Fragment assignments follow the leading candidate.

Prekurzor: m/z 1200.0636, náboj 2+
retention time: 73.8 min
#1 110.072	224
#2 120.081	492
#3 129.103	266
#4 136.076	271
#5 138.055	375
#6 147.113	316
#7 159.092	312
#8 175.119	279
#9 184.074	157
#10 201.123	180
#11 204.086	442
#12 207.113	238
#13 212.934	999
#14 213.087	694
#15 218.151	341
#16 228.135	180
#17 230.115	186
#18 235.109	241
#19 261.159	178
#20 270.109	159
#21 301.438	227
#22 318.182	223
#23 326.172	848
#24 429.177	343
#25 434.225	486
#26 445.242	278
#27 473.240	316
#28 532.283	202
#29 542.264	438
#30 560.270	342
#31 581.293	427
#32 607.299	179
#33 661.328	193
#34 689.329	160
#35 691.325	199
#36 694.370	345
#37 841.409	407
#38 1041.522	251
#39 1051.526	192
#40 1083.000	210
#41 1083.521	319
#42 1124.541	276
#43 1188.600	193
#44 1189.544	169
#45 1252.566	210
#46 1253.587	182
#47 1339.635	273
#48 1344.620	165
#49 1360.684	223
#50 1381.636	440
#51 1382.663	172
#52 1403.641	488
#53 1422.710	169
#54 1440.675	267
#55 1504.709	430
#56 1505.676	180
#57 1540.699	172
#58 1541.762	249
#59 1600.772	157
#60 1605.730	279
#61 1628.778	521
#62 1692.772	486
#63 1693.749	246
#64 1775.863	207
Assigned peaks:
m/z 147.113: y1+
m/z 218.151: y2+
m/z 434.225: y4+
m/z 581.293: y5+
m/z 694.370: y6+
m/z 841.409: y7+
m/z 1041.522: y9+
m/z 1403.641: y12+
m/z 1504.709: y13+
m/z 1605.730: y14+
m/z 1692.772: y15+
m/z 1083.000: y19++
m/z 235.109: b2+
m/z 560.270: b5+
m/z 129.103: y1-H2O+
m/z 201.123: y2-NH3+
m/z 1628.778: y15-CH4SO+
m/z 429.177: b4-H2O+
m/z 542.264: b5-H2O+
m/z 689.329: b6-H2O+
m/z 1540.699: b14-H2O+
m/z 207.113: a2+
m/z 326.172: int(PDL)
m/z 473.240: int(FPDL)
m/z 120.081: Imm-F
Proposed sequence: SFPDLFSTTSQM[+15.9949]TVM[+15.9949]LFTDAK (confident)
Mods: oxidation on M12 and oxidation on M15
Calculated mass: 2398.1073 Da
Mass error: +2.2 ppm
Matched intensity: 47%
Bonds covered: 13 of 20
Organism: Danio rerio
Measured neutral mass: 2398.113 Da

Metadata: The sample originates from Danio rerio. Label-free proteomics of the zebrafish gastrointestinal tract to identify proteins underlying sexual dimorphism in digestion, absorption and drug metabolism. Sample conditions: material: gastrointestinal tract. Digestion was done with trypsin. Tandem mass spectra were obtained on Q Exactive HF by means of HCD fragmentation.